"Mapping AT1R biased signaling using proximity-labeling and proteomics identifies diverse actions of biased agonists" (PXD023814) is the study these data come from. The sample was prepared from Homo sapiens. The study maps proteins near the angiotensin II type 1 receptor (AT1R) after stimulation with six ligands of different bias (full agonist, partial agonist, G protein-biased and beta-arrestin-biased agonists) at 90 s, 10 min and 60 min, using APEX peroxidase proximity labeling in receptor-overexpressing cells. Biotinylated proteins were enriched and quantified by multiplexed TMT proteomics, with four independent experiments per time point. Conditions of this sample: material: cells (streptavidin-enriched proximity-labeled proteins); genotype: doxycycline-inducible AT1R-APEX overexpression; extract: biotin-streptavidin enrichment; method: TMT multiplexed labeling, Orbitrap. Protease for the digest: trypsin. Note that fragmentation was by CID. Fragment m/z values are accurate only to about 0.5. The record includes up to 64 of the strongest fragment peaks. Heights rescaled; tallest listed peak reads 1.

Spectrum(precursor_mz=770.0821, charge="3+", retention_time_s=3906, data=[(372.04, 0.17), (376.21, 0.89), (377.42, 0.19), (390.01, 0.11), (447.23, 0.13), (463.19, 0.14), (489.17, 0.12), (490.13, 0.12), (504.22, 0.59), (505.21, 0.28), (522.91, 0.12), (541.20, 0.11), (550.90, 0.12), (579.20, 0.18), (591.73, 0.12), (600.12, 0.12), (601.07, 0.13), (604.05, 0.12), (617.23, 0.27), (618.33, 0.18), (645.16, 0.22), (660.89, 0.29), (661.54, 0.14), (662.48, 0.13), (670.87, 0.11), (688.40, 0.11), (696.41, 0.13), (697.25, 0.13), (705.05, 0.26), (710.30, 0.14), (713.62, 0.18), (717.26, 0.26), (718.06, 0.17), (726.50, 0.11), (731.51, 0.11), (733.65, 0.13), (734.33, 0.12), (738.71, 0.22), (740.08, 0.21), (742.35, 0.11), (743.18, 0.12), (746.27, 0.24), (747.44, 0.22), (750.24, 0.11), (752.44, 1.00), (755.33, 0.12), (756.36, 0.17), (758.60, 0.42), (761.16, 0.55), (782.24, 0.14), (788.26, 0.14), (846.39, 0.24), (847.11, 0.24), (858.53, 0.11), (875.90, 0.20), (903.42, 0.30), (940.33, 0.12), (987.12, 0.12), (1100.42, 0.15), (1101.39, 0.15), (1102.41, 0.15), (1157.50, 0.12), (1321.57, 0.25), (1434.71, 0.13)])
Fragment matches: 376.21 (y1), 504.22 (y2), 550.90 (b8++), 579.20 (b9++), 617.23 (y3), 660.89 (b10++), 661.54 (y9++), 717.26 (b11++), 746.27 (y4), 846.39 (b13++), 903.42 (b14++), 1100.42 (b8), 1157.50 (b9), 1321.57 (y9), 1434.71 (y10)
Likeliest peptide: [+229.1629]-DVADEDILGYLEELQK[+229.1629] - high
Mods: a TMT 6/10/11-plex tag on the N-terminus and a TMT 6/10/11-plex tag on K16 | Elemental formula: C97[13C]8H168N20[15N]2O35 | Error: -0.3 ppm | Share of listed intensity explained: 32% | Observed mass: 2307.224 Da | Order taken from the database: D1-D6